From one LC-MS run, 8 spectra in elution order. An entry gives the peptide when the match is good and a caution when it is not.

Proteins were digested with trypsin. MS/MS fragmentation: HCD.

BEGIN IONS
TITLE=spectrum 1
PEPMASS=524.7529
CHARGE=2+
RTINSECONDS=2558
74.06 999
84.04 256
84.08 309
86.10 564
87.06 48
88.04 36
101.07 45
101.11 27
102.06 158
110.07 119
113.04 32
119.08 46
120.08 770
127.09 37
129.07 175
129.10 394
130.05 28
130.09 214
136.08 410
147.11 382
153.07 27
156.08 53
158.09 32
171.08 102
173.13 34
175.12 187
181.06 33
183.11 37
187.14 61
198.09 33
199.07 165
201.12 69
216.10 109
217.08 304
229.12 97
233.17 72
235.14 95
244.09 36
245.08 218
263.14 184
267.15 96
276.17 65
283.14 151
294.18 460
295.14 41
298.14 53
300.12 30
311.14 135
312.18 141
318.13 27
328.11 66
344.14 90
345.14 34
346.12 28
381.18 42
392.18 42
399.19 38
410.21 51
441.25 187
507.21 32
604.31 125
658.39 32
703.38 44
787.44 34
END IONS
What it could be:
  TN[Deamidated]EVYFFK (prob. 0.98)
Bond coverage: 6 of 7 | Precursor neutral mass: 1047.491 Da
Marked peaks:
147.11	y1
294.18	y2
441.25	y3
604.31	y4
703.38	y5
217.08	b2
346.12	b3
129.10	y1-H2O
130.09	y1-NH3
276.17	y2-H2O
199.07	b2-H2O
328.11	b3-H2O
74.06	a1
318.13	a3
201.12	int(EV-CO)
229.12	int(EV)
235.14	int(VY-CO)
245.08	int(N[Deamidated]E)
263.14	int(VY)
267.15	int(FF-CO)
283.14	int(YF-CO)
295.14	int(FF)
311.14	int(YF)
344.14	int(N[Deamidated]EV)
392.18	int(EVY)
410.21	int(VYF)
507.21	int(N[Deamidated]EVY)
84.04	E-H2O immonium
84.08	K-NH3 immonium
101.11	K immonium
102.06	E immonium
120.08	F immonium
136.08	Y immonium

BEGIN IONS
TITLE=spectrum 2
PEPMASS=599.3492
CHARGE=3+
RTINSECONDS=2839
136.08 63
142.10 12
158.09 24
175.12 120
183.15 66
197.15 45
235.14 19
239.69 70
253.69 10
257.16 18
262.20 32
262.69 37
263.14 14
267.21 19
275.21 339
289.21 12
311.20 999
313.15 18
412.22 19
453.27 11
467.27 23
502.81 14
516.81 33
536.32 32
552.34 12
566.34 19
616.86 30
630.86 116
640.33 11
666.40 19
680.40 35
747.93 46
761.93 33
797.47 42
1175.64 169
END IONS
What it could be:
  SPIVLHFPLVNRTFR (prob. 0.15)
  RQKPGGDITLGELLKK[Carbamyl] (prob. 0.10)
Precursor neutral mass: 1795.026 Da
Marked peaks (top candidate):
175.12	y1
453.27	y7²⁺
502.81	b9²⁺
552.34	b10²⁺
158.09	y1-NH3
797.47	y13-H2O²⁺

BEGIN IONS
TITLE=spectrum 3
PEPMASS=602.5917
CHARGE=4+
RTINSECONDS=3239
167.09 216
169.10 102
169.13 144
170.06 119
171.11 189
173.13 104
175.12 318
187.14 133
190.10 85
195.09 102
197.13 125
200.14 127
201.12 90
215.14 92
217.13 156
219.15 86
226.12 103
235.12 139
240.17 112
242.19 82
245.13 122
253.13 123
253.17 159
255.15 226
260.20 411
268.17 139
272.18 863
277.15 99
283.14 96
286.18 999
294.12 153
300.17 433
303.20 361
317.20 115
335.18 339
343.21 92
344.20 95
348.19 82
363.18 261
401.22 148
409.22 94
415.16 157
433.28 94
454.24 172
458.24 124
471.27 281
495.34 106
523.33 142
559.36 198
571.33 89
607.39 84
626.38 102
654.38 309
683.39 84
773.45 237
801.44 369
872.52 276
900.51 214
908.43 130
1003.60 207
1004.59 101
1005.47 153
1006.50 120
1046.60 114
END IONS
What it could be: none found
Precursor neutral mass: 2406.338 Da

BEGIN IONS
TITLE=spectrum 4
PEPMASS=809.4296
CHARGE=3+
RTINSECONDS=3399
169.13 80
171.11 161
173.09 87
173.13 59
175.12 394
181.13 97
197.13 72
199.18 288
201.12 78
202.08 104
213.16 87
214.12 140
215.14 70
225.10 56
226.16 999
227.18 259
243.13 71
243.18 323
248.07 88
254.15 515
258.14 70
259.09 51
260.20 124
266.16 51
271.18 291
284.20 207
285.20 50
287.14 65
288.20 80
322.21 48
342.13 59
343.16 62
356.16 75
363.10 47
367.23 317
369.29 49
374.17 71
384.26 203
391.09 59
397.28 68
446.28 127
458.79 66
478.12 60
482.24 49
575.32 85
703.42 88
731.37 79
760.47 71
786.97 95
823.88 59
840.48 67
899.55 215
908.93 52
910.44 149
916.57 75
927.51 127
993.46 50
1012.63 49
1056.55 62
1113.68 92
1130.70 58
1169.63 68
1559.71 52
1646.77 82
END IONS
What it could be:
  K[Carbamyl]VLLLGLSC[Carbamidomethyl]DDLESHKEWIK (prob. 0.60)
  [Carbamyl]-KVLLLGLSC[Carbamidomethyl]DDLESHKEWIK (prob. 0.30)
Precursor neutral mass: 2425.267 Da
Marked peaks (top candidate):
260.20	y2
446.28	y3
575.32	y4
703.42	y5
840.48	y6
927.51	y7
1056.55	y8
1169.63	y9
1559.71	y12
1646.77	y13
823.88	y13²⁺
908.93	y15²⁺
271.18	b2
384.26	b3
254.15	b2-NH3
367.23	b3-NH3
243.18	a2
258.14	int(GLS)
284.20	int(LLG)
363.10	int(SC[Carbamidomethyl]D)
391.09	int(C[Carbamidomethyl]DD)
397.28	int(LLLG)
478.12	int(SC[Carbamidomethyl]DD)
482.24	int(ESHK)

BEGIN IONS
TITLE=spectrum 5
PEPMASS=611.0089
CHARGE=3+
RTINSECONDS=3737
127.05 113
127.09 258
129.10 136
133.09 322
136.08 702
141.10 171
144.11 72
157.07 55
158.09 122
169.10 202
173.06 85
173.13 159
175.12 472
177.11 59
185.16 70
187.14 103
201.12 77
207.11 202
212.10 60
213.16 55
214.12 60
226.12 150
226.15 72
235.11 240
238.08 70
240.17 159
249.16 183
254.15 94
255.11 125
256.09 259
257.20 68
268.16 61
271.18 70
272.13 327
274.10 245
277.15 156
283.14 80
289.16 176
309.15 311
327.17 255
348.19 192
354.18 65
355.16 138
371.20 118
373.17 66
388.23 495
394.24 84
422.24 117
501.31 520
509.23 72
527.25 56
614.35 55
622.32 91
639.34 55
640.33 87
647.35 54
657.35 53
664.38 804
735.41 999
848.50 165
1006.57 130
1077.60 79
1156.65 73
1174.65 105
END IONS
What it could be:
  GDTVK[Carbamyl]LPAGTIAYLVNR (prob. 0.90)
Bond coverage: 13 of 16 | Precursor neutral mass: 1830.005 Da
Marked peaks:
175.12	y1
289.16	y2
388.23	y3
501.31	y4
664.38	y5
735.41	y6
848.50	y7
1006.57	y9
1077.60	y10
1174.65	y11
173.06	b2
274.10	b3
373.17	b4
657.35	b6
158.09	y1-NH3
272.13	y2-NH3
371.20	y3-NH3
647.35	y5-NH3
1156.65	y11-H2O
256.09	b3-H2O
355.16	b4-H2O
527.25	b5-NH3
639.34	b6-H2O
640.33	b6-NH3
141.10	int(PA-CO)
169.10	int(PA)
173.13	int(TV-CO)
185.16	int(LV-CO)
201.12	int(TV)
207.11	int(AY-CO)
213.16	int(LV)
214.12	int(VN)
226.12	int(PAG)
235.11	int(AY)
249.16	int(YL-CO)
271.18	int(VK[Carbamyl])
277.15	int(YL)
327.17	int(PAGT)
348.19	int(IAY)
136.08	Y immonium

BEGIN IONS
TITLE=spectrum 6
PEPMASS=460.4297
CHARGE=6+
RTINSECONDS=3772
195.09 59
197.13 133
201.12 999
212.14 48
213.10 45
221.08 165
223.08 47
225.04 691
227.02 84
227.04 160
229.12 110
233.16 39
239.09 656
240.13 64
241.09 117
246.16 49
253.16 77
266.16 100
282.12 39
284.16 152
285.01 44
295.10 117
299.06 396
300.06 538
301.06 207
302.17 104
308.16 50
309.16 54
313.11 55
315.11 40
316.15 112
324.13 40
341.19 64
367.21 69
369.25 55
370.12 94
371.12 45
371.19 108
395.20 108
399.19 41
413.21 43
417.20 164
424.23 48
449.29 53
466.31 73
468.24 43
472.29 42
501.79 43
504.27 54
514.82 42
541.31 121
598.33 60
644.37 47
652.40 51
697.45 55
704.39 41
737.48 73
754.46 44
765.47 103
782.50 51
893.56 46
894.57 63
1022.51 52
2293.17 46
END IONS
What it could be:
  TVTSLDLPVLRWLKLSAEHGSLH[Carbamidomethyl]K (prob. 0.25)
  TVTSLDLPVLRWLKLSAEH[Carbamidomethyl]GSLHK (prob. 0.05)
Precursor neutral mass: 2756.535 Da
Marked peaks (top candidate):
341.19	y2
541.31	y4
598.33	y5
468.24	y8²⁺
1022.51	y9
644.37	y16³⁺
201.12	b2
302.17	b3
284.16	b3-H2O
371.19	b4-H2O
282.12	int(HGS)
316.15	int(SLD)
324.13	int(EHG)
395.20	int(SLH[Carbamidomethyl])
417.20	int(TSLD)
466.31	int(PVLR)
765.47	int(PVLRWL)

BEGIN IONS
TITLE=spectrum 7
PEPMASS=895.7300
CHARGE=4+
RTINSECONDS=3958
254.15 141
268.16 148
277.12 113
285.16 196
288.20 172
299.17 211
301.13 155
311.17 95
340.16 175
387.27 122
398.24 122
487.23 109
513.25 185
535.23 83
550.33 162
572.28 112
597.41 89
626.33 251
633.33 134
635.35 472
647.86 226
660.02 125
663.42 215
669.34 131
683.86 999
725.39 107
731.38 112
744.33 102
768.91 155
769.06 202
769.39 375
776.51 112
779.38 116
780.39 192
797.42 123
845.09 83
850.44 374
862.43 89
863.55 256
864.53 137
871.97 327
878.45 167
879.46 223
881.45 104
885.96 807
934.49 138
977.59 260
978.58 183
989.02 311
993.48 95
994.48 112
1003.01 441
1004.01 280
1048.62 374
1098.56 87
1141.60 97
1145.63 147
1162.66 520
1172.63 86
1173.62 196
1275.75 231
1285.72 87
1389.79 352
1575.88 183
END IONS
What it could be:
  LSAEYVRLYRN[Deamidated]GIYAPHWNINANSLLYVIR (prob. 0.95)
Bond coverage: 16 of 29 | Precursor neutral mass: 3578.891 Da
Marked peaks:
288.20	y2
387.27	y3
550.33	y4
663.42	y5
776.51	y6
977.59	y8
1048.62	y9
1162.66	y10
1275.75	y11
1389.79	y12
1575.88	y13
683.86	b11²⁺
768.91	b13²⁺
850.44	b14²⁺
885.96	b15²⁺
934.49	b16²⁺
1003.01	b17²⁺
769.06	b19³⁺
1145.63	y10-NH3
254.15	b3-H2O
299.17	int(INA)
301.13	int(WN)
769.39	b19³⁺ 13C

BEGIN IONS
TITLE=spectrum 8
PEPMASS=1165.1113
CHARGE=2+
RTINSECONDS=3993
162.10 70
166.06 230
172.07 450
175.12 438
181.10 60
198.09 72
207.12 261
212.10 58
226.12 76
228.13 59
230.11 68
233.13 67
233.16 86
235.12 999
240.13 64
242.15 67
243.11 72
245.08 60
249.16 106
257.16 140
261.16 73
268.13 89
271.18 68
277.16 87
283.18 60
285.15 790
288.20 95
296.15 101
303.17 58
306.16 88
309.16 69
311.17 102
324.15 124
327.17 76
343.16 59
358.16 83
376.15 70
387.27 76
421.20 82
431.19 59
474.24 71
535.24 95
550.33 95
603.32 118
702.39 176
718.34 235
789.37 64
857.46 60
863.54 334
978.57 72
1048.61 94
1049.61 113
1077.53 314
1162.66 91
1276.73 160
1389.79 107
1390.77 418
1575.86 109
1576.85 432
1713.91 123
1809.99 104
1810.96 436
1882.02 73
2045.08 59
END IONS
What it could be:
  NGIYAPHWNINAN[Deamidated]SLLYVIR (prob. 0.70)
  NGIYAPHWNIN[Deamidated]ANSLLYVIR (prob. 0.15)
Precursor neutral mass: 2328.208 Da
Marked peaks (top candidate):
175.12	y1
288.20	y2
387.27	y3
550.33	y4
863.54	y7
978.57	y8
1049.61	y9
1276.73	y11
1390.77	y12
1576.85	y13
1713.91	y14
857.46	y14²⁺
1810.96	y15
1882.02	y16
2045.08	y17
172.07	b2
285.15	b3
271.18	y2-NH3
268.13	b3-NH3
431.19	b4-NH3
257.16	a3
207.12	int(PH-CO)
228.13	int(NI)
235.12	int(PH)
249.16	int(IY-CO)
277.16	int(IY)
296.15	int(HW-CO)
306.16	int(APH)
324.15	int(HW)
421.20	int(PHW)
535.24	int(PHWN)